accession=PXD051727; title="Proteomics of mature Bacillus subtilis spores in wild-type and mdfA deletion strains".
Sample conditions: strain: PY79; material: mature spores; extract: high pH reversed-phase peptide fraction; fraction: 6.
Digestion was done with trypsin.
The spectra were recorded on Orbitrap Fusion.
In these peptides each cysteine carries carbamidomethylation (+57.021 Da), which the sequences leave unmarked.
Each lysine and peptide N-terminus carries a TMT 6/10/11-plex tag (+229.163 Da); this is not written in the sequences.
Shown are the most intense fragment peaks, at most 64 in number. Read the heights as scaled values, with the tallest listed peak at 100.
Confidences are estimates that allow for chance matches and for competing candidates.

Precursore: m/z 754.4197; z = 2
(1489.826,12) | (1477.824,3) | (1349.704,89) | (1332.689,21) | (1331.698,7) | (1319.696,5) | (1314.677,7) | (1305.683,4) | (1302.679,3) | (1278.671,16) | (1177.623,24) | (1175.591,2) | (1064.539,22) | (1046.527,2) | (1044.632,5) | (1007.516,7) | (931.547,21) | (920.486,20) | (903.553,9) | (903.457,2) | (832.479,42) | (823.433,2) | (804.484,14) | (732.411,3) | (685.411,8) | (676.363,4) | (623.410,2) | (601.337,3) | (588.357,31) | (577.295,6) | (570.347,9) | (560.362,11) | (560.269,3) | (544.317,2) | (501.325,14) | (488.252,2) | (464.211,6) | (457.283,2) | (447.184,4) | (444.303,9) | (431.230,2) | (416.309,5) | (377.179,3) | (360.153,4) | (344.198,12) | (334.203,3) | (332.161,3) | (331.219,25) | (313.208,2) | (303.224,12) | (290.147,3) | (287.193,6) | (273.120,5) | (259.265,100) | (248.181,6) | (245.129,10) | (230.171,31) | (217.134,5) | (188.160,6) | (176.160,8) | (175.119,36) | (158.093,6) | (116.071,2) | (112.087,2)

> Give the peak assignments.
b6	832.479
y1	175.119
b4	588.357
whole tag	230.171
b1	331.219
y11	1177.623
y10	1064.539
b7	931.547
y8	920.486
b3	501.325
a6	804.484
a1	303.224
int PFV	344.198
a4	560.362
int PF	245.129
b2	444.303
a7	903.553
b4-H2O	570.347
b5	685.411
y9	1007.516
y5	577.295
y1-NH3	158.093
y4	464.211
b8	1044.632
a2	416.309
int PF-CO	217.134
y2-NH3	273.120
y4-NH3	447.184
y6	676.363
y3-NH3	360.153
y3	377.179
y2	290.147
y5-NH3	560.269
int SPF	332.161
y8-NH3	903.457
int PFVL	457.283
int SPFV	431.230
R-NH3 immonium	112.087
y7	823.433
y10-H2O	1046.527
int PFVLS	544.317

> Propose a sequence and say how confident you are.
TLGSPFVLSSDR
Estimated confidence: 99%

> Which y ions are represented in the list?
y1, y2, y3, y4, y5, y6, y7, y8, y9, y10 and y11.

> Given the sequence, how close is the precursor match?
Taking 754.4195 as the calculated m/z, the error equals +0.2 ppm.

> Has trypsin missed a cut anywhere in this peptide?
None present.